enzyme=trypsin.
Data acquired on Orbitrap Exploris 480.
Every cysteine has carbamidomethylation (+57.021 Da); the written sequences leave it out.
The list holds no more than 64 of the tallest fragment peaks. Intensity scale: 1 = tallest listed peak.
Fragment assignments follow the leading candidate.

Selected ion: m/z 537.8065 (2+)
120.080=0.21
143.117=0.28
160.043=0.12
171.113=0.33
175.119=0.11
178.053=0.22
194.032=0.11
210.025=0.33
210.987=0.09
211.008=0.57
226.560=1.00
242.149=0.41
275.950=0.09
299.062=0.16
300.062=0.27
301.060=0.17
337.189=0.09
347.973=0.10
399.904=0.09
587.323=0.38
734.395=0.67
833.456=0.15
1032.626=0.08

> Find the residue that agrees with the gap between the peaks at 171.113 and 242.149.
Peak-to-peak difference 71.036; matches alanine (A), residue mass 71.037.

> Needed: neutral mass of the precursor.
The value is 1073.598 Da, the product of (m/z − 1.00728) and 2.

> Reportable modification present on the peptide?
Negative.

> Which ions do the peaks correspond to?
175.12: y1, 587.32: y6, 734.40: y7, 833.46: y8, 171.11: b2, 242.15: b3, 143.12: a2, 120.08: imm F

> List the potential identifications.
GLAVFGLGNAR, probability 99%